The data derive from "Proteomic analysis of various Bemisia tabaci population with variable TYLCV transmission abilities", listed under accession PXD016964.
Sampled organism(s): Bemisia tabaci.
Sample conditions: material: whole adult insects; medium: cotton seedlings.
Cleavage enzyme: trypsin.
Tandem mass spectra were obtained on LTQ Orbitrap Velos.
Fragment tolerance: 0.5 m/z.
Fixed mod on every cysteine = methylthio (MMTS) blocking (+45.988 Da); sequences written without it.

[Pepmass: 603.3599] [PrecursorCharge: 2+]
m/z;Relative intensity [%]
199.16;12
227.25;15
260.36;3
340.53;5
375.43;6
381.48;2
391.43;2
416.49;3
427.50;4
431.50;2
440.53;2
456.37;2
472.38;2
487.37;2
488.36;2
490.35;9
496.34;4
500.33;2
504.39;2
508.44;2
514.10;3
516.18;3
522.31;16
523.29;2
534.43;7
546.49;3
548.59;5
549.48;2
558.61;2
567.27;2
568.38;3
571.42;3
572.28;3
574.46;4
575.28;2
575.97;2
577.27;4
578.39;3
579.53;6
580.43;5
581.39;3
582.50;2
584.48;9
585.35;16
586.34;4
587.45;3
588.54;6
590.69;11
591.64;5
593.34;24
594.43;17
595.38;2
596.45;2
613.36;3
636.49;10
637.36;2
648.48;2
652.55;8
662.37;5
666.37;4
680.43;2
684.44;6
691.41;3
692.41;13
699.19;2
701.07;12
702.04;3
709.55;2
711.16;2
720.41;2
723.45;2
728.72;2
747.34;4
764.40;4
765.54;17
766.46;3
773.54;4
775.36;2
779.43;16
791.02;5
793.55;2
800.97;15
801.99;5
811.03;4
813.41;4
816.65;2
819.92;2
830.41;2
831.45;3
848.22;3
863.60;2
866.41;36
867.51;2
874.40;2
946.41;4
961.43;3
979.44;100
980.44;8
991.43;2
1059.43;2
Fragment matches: a2 (199.16), b2 (227.25), y2 (260.36), y9(2+) (490.35), b5-H2O (496.34), y4 (522.31), y4 13C (523.29), y5 (593.34), b6 (613.36), b7 (684.44), y6 (692.41), y7 (779.43), b8 (831.45), y8 (866.41), y8 13C (867.51), y9 (979.44), y9 13C (980.44)
Plausible peptides:
1) LILSSVAFDLK | 99%
Mass error: -1.2 ppm | Intensity explained: 44% | Organism: Bemisia tabaci | Neutral mass: 1204.705 Da